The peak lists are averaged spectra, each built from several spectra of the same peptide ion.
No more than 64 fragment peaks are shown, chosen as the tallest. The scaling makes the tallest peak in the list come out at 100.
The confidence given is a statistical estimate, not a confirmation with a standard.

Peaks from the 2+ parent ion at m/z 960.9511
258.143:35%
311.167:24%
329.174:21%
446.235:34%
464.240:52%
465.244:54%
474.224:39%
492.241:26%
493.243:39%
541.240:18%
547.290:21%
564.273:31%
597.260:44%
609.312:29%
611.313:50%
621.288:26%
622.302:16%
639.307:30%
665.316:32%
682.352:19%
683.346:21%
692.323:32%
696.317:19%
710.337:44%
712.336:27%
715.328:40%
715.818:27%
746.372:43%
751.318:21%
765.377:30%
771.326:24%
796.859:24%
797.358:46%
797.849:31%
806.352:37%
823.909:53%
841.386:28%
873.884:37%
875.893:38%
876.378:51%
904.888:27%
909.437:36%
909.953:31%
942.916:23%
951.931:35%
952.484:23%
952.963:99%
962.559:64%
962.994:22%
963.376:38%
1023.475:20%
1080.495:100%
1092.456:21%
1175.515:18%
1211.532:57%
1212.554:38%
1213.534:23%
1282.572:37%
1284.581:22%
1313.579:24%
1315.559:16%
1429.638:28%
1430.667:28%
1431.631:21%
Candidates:
1. LGSAYFAMGNYHDALYK (99%)
PTMs: none
Matched intensity: 54%
Order not fixed by the main ion series: L1-G2, D13-L15, Y16-K17
Ion assignments:
258.143:35% (b3+)
311.167:24% (b4-H2O+)
329.174:21% (b4+)
446.235:34% (none)
464.240:52% (a5+)
465.244:54% (none)
474.224:39% (b5-H2O+)
492.241:26% (b5+)
493.243:39% (none)
541.240:18% (none)
547.290:21% (none)
564.273:31% (none)
597.260:44% (y10-H2O++)
609.312:29% (y5+)
611.313:50% (a6+)
621.288:26% (b6-H2O+)
622.302:16% (b6-H2O+ isotope)
639.307:30% (b6+)
665.316:32% (none)
682.352:19% (a7+)
683.346:21% (none)
692.323:32% (b7-H2O+)
696.317:19% (none)
710.337:44% (b7+)
712.336:27% (none)
715.328:40% (y12++)
715.818:27% (y12++ isotope)
746.372:43% (y6+)
751.318:21% (none)
765.377:30% (none)
771.326:24% (none)
796.859:24% (y13++)
797.358:46% (b15-H2O++)
797.849:31% (b15-NH3++)
806.352:37% (b15++)
823.909:53% (none)
841.386:28% (b8+)
873.884:37% (none)
875.893:38% (y15++)
876.378:51% (none)
904.888:27% (none)
909.437:36% (y7+)
909.953:31% (none)
942.916:23% (none)
951.931:35% (prec-H2O++)
952.484:23% (none)
952.963:99% (none)
962.559:64% (none)
962.994:22% (none)
963.376:38% (none)
1023.475:20% (y8+)
1080.495:100% (y9+)
1092.456:21% (none)
1175.515:18% (b11+)
1211.532:57% (y10+)
1212.554:38% (y10+ isotope)
1213.534:23% (none)
1282.572:37% (y11+)
1284.581:22% (none)
1313.579:24% (none)
1315.559:16% (none)
1429.638:28% (y12+)
1430.667:28% (none)
1431.631:21% (none)

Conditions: The origin of the sample is Zea mays. The data were collected using CID fragmentation.